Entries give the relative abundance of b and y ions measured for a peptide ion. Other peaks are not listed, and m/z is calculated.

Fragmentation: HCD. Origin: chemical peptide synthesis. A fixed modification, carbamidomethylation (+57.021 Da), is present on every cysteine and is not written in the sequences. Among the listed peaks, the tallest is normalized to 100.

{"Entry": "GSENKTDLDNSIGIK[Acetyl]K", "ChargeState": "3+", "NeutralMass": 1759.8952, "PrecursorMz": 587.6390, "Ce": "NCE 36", "peakList": {"145.061": [9, "b2"], "147.113": [11, "y1"], "317.218": [74, "y2"], "388.146": [3, "b4"], "430.302": [10, "y3"], "487.324": [100, "y4"], "516.241": [4, "b5"], "581.255": [4, "b11²⁺"], "600.408": [28, "y5"], "617.289": [4, "b6"], "687.440": [13, "y6"], "732.316": [19, "b7"], "845.400": [6, "b8"], "916.510": [3, "y8"], "960.427": [14, "b9"], "1161.502": [3, "b11"]}}

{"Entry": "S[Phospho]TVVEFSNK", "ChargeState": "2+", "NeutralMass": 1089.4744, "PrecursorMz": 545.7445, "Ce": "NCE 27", "peakList": {"147.113": [3, "y1"], "261.156": [4, "y2"], "269.053": [3, "b2"], "348.188": [9, "y3"], "362.187": [3, "y6²⁺"], "368.122": [13, "b3"], "411.721": [6, "y7²⁺"], "467.190": [2, "b4"], "495.256": [21, "y4"], "624.299": [48, "y5"], "723.367": [100, "y6"], "822.436": [21, "y7"], "923.483": [5, "y8"]}}

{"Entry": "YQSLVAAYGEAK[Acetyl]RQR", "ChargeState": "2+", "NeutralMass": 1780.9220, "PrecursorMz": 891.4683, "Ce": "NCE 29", "peakList": {"175.119": [47, "y1"], "292.129": [100, "b2"], "303.178": [20, "y2"], "379.161": [51, "b3"], "492.245": [19, "b4"], "560.797": [7, "y9²⁺"], "591.314": [11, "b5"], "645.849": [7, "y11²⁺"], "662.351": [8, "b6"], "700.421": [50, "y5"], "702.391": [9, "y12²⁺"], "745.907": [41, "y13²⁺"], "809.937": [9, "y14²⁺"], "886.485": [20, "y7"], "1049.549": [25, "y8"], "1082.515": [8, "b10"], "1120.586": [21, "y9"], "1191.623": [39, "y10"], "1290.691": [18, "y11"], "1479.759": [8, "b13"], "1607.818": [24, "b14"]}}

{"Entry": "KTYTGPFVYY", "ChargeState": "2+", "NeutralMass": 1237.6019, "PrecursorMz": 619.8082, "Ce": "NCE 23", "peakList": {"182.081": [38, "y1"], "345.145": [75, "y2"], "393.213": [2, "b3"], "398.205": [3, "b7²⁺"], "444.213": [2, "y3"], "447.740": [14, "b8²⁺"], "494.261": [4, "b4"], "529.271": [10, "b9²⁺"], "551.282": [2, "b5"], "688.334": [1, "y5"], "745.356": [3, "y6"], "795.404": [16, "b7"], "846.403": [1, "y7"], "894.472": [100, "b8"], "1057.535": [39, "b9"]}}